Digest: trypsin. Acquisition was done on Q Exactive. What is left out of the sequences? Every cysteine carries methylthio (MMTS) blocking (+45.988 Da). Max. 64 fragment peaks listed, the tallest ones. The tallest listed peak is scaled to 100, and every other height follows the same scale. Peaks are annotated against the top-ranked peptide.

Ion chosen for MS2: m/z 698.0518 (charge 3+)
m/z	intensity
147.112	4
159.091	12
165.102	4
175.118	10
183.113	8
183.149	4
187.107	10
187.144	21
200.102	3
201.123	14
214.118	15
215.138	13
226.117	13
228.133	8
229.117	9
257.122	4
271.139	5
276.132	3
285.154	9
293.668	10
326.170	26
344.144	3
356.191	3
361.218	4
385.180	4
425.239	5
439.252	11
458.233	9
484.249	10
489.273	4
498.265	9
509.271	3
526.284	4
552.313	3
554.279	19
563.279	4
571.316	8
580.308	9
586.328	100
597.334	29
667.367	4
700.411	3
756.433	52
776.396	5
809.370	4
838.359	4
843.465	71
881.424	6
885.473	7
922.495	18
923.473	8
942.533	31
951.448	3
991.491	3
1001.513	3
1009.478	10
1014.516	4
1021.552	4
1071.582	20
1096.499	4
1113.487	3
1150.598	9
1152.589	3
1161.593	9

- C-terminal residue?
  The residue is arginine (R).

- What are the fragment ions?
  175.118 y1, 361.218 y3, 489.273 y4, 586.328 y5, 293.668 y5++, 756.433 y7, 843.465 y8, 942.533 y9, 1071.582 y10, 214.118 b2, 285.154 b3, 356.191 b4, 484.249 b5, 597.334 b6, 922.495 b9, 1150.598 b11, 580.308 b6-NH3, 187.107 internal VS, 200.102 internal AQ, 201.123 internal LD-CO, 226.117 internal PQ, 228.133 internal QV, 229.117 internal LD, 257.122 internal NAA, 271.139 internal AAQ, 326.170 internal PLD, 344.144 internal DVE, 385.180 internal NAAQ, 425.239 internal PLDV, 439.252 internal LPLD, 554.279 internal PLDVE

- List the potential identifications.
  VNAAQLPLDVEVSGLPQVSR [0.99]

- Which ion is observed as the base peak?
  Peak at m/z 586.328, assigned y5: the last 5 residues (PQVSR), charge 1+.

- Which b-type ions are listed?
  b2, b3, b4, b5, b6, b9 and b11.